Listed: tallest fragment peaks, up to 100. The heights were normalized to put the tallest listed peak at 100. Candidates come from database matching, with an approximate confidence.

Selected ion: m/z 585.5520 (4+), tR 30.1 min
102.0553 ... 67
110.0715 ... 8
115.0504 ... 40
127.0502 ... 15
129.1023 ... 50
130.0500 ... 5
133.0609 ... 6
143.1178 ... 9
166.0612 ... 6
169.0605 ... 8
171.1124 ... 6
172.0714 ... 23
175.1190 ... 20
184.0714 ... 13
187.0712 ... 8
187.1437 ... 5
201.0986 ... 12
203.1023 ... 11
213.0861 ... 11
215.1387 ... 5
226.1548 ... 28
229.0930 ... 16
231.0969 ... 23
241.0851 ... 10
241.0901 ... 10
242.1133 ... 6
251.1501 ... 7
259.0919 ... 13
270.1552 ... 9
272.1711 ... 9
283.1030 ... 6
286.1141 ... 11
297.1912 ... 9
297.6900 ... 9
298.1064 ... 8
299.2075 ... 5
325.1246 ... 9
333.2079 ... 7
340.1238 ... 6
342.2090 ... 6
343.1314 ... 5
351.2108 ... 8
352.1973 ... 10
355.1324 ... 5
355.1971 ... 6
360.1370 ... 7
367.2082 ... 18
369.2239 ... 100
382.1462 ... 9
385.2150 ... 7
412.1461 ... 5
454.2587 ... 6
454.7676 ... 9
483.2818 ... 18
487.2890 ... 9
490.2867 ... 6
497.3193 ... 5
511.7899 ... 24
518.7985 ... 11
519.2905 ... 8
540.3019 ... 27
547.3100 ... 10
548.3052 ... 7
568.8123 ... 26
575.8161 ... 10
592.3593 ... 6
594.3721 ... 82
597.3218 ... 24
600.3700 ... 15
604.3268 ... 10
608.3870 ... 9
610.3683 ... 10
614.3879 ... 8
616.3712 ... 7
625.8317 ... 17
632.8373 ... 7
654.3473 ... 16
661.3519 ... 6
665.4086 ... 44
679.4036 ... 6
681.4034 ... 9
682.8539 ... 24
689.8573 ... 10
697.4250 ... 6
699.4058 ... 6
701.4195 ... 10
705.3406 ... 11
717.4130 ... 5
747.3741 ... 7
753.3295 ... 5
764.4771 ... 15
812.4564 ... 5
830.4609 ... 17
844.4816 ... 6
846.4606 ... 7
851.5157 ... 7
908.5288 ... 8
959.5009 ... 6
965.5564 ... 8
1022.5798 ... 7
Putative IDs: unknown

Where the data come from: The material is from Homo sapiens. Proteolysis: trypsin. How were the spectra acquired? On Q Exactive, using HCD.